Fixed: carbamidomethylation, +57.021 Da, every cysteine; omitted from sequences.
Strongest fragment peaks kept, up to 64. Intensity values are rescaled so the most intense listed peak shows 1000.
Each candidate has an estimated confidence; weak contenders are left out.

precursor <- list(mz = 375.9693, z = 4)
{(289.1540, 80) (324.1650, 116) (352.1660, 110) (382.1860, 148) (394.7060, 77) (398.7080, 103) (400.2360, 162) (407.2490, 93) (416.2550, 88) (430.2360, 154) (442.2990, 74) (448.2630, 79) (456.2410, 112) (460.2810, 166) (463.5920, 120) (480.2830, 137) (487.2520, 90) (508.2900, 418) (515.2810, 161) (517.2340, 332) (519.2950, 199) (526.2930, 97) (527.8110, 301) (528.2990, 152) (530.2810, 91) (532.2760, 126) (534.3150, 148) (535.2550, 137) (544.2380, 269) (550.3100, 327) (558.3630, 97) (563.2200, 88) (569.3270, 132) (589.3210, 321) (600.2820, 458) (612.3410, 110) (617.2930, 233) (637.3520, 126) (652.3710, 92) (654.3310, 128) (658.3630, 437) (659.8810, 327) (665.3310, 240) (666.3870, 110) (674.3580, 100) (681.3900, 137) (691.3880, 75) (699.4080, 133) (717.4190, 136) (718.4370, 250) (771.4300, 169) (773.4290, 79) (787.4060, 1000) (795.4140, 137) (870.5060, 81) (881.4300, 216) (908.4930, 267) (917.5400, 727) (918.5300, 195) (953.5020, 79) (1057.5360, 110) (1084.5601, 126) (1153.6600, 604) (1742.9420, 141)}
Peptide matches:
1. IAYVHSLKEEAIK 0.90
Chemical formula: C69H113N17O20; Monoisotopic mass: 1499.8348 Da; Error: +8.9 ppm; Cleavages seen: 6 of 12; Precursor neutral mass: 1499.848 Da
Marked peaks: 407.25 (y7-NH3++); 448.26 (b8-NH3++); 460.28 (y4); 519.30 (y9-NH3++); 527.81 (y9++); 589.32 (y5); 699.41 (y6-H2O); 717.42 (y6); 917.54 (y8); 1153.66 (y10)

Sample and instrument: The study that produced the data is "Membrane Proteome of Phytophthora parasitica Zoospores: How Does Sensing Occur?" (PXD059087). The origin of the sample is Phytophthora nicotianae. Experimental condition: material: zoospore flagella membrane fraction; time: zoospore stage; medium: V8 liquid medium, then 2% water agar for 7 days, zoospores released in water; extract: membrane-enriched (Mem-PER), SDS-PAGE gel band in-gel tryptic digest. The peptides result from digestion with trypsin. Data were collected on timsTOF Pro.